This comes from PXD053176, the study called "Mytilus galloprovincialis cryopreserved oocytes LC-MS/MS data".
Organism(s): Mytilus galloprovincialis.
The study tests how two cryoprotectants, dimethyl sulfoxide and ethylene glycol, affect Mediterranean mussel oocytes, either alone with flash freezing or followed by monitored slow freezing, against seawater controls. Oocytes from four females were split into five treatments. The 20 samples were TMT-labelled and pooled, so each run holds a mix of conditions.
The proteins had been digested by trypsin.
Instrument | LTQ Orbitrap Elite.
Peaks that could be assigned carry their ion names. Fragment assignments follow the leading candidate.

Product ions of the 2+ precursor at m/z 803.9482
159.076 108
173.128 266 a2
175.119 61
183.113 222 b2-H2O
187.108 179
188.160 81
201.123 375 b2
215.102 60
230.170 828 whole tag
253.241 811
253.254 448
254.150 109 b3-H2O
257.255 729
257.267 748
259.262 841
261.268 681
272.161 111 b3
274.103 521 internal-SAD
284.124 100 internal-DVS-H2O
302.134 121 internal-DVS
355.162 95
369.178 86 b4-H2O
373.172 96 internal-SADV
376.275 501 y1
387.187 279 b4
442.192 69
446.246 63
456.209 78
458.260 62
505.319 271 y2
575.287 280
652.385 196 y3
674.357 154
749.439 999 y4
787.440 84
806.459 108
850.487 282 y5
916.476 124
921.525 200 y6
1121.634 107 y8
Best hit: LSADVSIATPFEK[TMT6plex] [near certain, 99%]
Modified residues: a TMT 6/10/11-plex tag on K13; Mass error: +0.1 ppm; Intensity explained: 49%; Backbone bonds with an ion: 10 of 12; Source protein: Vitellinogen open beta-sheet domain-containing protein (MGAL_10B011716, A0A8B6HL13); Location: 1321-1333; Taxon: Mytilus galloprovincialis; Neutral mass: 1605.882 Da; Order not fixed by the main ion series: L1-S2, S6-I7